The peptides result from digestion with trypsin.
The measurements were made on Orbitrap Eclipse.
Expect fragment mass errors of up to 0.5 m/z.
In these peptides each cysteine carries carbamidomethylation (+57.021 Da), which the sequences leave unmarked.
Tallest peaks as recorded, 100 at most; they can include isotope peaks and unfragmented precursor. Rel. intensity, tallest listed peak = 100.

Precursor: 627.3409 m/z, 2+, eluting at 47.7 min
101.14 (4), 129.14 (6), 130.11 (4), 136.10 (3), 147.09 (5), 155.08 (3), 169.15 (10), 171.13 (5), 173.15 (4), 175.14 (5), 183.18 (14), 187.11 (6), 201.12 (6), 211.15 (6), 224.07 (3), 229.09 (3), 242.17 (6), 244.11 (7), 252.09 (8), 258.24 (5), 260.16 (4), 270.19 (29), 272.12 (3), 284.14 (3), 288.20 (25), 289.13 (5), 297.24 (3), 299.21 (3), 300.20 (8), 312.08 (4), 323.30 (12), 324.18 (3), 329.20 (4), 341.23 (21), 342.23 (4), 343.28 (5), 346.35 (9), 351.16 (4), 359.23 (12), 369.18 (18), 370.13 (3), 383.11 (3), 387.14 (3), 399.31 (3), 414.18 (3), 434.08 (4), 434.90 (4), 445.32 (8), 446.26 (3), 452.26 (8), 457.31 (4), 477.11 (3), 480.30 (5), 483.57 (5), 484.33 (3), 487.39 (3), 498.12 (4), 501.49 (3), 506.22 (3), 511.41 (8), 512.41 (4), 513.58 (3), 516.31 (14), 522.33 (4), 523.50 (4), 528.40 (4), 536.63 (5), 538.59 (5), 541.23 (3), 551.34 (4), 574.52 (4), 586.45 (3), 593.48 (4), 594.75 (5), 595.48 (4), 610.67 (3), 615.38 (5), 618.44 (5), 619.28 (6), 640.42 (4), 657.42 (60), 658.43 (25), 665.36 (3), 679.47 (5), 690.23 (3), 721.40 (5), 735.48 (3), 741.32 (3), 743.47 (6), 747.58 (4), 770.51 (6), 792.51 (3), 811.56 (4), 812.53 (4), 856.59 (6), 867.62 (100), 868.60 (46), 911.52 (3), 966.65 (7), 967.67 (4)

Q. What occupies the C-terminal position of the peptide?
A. It is lysine (K).

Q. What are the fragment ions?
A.
147.09 y(1) +K
346.35 y(3) +AQ
445.32 y(4) +V
657.42 y(6) +PD
770.51 y(7) +I
867.62 y(8) +P
966.65 y(9) +V
187.11 b(2) +EG
288.20 b(3) +T
129.14 y(1)-H2O
258.24 y(2)-NH3
640.42 y(6)-NH3
169.15 b(2)-H2O
270.19 b(3)-H2O
369.18 b(4)-H2O
260.16 a(3)
359.23 a(4)
370.13 b(4)-H2O M+1
446.26 y(4) M+1
658.43 y(6) M+1
868.60 y(8) M+1
967.67 y(9) M+1

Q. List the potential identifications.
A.
1. EGTVPIPDVAQK (prob. 0.99)

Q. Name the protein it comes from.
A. Calmodulin (CAM2, S8F4K2), residues 124 to 135.

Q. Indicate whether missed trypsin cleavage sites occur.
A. No missed sites.

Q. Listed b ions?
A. b2 and b3.

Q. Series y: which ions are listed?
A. y1, y3, y4, y6, y7, y8 and y9.